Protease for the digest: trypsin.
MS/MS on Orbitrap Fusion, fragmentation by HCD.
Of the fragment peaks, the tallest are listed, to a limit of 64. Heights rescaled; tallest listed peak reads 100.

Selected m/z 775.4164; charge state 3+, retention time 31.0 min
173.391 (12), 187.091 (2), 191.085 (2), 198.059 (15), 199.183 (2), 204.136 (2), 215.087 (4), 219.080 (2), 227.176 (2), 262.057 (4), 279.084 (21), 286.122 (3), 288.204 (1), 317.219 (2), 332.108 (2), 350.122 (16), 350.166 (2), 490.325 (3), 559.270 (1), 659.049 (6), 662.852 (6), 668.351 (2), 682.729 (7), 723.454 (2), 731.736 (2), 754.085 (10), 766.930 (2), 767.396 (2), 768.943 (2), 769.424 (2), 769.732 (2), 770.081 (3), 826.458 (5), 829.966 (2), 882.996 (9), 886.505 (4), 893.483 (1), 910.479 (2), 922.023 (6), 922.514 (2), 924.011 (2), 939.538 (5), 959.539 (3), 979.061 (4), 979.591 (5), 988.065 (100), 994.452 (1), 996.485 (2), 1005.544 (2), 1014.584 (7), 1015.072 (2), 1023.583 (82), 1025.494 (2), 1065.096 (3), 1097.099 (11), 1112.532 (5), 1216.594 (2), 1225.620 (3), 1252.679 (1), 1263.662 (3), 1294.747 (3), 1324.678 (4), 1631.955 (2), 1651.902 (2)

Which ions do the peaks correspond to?
y2 = 204.136, y3 = 317.219, y7 = 723.454, y9^2 = 490.325, y12 = 1294.747, y14^2 = 768.943, y15 = 1651.902, y15^2 = 826.458, y16^2 = 882.996, y17^2 = 939.538, y18^2 = 988.065, y18^3 = 659.049, y19^2 = 1023.583, y19^3 = 682.729, y20^2 = 1097.099, y20^3 = 731.736, b2 = 279.084, b3 = 350.122, y18-18^2 = 979.061, y19-18^2 = 1014.584, y19-17^2 = 1015.072, b2-64 = 215.087, b3-64 = 286.122, b3-18 = 332.108, prec-64^3 = 754.085, internal M(ox)A-28 = 191.085, internal IL-28 = 199.183, internal M(ox)A = 219.080, internal IL = 227.176

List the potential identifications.
  MM(ox)APILDEIAEDKKGHLVIGK | 95%